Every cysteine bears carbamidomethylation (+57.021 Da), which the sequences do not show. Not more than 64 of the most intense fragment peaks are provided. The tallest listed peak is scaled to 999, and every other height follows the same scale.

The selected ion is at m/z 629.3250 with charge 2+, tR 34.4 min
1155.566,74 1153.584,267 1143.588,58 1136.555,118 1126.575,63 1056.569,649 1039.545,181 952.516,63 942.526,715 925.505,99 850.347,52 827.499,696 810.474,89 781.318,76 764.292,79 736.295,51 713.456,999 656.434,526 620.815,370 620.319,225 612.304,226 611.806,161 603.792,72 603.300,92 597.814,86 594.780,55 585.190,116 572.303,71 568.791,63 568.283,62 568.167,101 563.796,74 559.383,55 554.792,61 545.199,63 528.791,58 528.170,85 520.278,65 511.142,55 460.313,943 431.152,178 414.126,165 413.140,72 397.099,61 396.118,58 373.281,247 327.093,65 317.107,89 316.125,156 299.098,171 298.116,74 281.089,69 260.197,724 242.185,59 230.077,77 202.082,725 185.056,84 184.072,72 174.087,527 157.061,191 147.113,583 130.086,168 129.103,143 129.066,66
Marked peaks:
y1: 147.113
y2: 260.197
y3: 373.281
y4: 460.313
y5: 559.383
y6: 656.434
y7: 713.456
y8: 827.499
y9: 942.526
y10: 1056.569
y10++: 528.791
y11++: 572.303
b2: 202.082
b3: 316.125
b4: 431.152
b5: 545.199
y1-H2O: 129.103
y1-NH3: 130.086
y2-H2O: 242.185
y8-NH3: 810.474
y9-NH3: 925.505
y10-NH3: 1039.545
y10-NH3++: 520.278
y11-NH3: 1126.575
y11-NH3++: 563.796
b2-H2O: 184.072
b2-NH3: 185.056
b3-H2O: 298.116
b3-NH3: 299.098
b4-H2O: 413.140
b4-NH3: 414.126
b5-NH3: 528.170
b6-NH3: 585.190
b8-NH3: 781.318
a2: 174.087
p-H2O++: 620.319
p-NH3++: 620.815
internal ND: 230.077
internal SND: 317.107
Putative IDs:
1. NSNDNGPVSILK: 0.99
Modified residues: none
Formula: C52H88N16O20
Theoretical neutral mass: 1256.6361 Da
Precursor mass error: -0.5 ppm
Matched intensity: 82%

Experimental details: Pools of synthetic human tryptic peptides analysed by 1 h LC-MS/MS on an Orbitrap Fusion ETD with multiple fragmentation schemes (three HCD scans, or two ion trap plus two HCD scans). Conditions of this sample: run type: standard. Note that fragmentation was by HCD. Source: synthetic peptides.